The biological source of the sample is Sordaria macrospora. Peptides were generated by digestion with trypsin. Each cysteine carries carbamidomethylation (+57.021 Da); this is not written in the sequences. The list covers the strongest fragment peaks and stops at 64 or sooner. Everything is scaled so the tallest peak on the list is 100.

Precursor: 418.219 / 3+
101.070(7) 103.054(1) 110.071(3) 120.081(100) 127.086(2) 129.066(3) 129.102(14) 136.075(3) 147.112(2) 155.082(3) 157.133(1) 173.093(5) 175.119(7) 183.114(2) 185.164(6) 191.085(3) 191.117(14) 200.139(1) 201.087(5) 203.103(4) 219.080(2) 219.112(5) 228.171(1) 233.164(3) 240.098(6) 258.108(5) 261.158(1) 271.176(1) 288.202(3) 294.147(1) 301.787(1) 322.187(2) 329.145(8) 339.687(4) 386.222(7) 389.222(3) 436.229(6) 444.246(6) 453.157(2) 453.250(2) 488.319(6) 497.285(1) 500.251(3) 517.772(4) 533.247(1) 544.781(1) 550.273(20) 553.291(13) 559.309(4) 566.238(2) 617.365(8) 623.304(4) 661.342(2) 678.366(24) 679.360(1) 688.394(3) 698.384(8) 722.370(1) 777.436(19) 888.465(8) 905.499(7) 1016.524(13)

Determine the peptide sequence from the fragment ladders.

Precursor m/z = 418.219, charge = 3+, neutral mass = 1251.635 Da.

y series read C-terminus first; origin at water plus a proton (19.018):
y1 175.119: +156.101 = R
y2 322.187: +147.068 = F
y3 436.229: +114.042 = N
y4 550.273: +114.044 = N
y5 678.366: +128.093 = K
y6 777.436: +99.070 = V
y7 905.499: +128.063 = Q
Whole peptide (MH+) minus the last y ion: 347.14 = a stretch of undetermined residues

These singly charged ions give only part of the sequence: [347.14]QVKNNFR.

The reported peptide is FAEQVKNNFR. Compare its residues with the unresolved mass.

347.14 Da is FAE, whose residues add up to 347.148.
Its calculated mass is 1251.636 Da, and the precursor gives 1251.635.

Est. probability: 99%
Peak labels:
  175.119 y1+
  322.187 y2+
  436.229 y3+
  550.273 y4+
  678.366 y5+
  339.687 y5++
  777.436 y6+
  389.222 y6++
  905.499 y7+
  453.250 y7++
  517.772 y8++
  553.291 y9++
  219.112 b2+
  533.247 y4-NH3+
  661.342 y5-NH3+
  888.465 y7-NH3+
  1016.524 y8-H2O+
  544.781 y9-NH3++
  191.117 a2+
  173.093 AE-CO internal
  201.087 AE internal
  228.171 VK internal
  240.098 EQ-H2O internal
  258.108 EQ internal
  329.145 AEQ internal
  101.070 Q immonium
  120.081 F immonium